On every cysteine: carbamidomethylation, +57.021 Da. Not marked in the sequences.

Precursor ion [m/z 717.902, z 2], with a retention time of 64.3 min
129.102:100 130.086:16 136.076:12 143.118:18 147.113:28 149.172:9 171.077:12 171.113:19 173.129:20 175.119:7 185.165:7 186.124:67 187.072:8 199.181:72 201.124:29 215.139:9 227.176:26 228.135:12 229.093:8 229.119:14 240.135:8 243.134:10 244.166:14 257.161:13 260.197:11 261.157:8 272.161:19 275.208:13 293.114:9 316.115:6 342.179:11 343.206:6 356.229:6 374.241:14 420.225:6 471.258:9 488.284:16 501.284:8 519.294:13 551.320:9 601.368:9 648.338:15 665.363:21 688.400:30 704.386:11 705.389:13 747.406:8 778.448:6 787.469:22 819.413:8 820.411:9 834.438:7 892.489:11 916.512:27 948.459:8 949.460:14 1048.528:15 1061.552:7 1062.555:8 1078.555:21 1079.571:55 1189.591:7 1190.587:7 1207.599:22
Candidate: VAGKYEVSLNNIK - 0.99
PTMs: none; Calculated monoisotopic mass: 1433.7878 Da; Intensity explained: 46%; Cleavages seen: 11 of 12; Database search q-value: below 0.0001; Taxon: Fusobacterium nucleatum; Order taken from the database: V1-A2
Annotation:
m/z 129.10: y1-H2O
m/z 130.09: y1-NH3
m/z 136.08: immonium Y
m/z 143.12: a2
m/z 147.11: y1
m/z 171.11: b2
m/z 228.14: b3
m/z 257.16: internal-AGK
m/z 260.20: y2
m/z 342.18: internal-LNN
m/z 356.23: b4
m/z 374.24: y3
m/z 420.23: internal-AGKY
m/z 471.26: y4-NH3
m/z 488.28: y4
m/z 501.28: b5-H2O
m/z 519.29: b5
m/z 601.37: y5
m/z 648.34: b6
m/z 688.40: y6
m/z 747.41: b7
m/z 787.47: y7
m/z 834.44: b8
m/z 916.51: y8
m/z 1062.56: y9-NH3
m/z 1079.57: y9
Probable co-eluting peptide: LLEGENINFEKK/2 at m/z 717.39, with b2 227.18, y2 275.21, y4 551.32, y5 665.36, y6 778.45, y7 892.49, y9 1078.56, y10 1207.60

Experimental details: Derived from Fusobacterium nucleatum subsp. nucleatum ATCC 23726. Experimental condition: strain: ATCC 23726; material: cells; genome: NZ_CP028109.1. Enzyme: trypsin. Instrument: Orbitrap Fusion; fragmentation: HCD.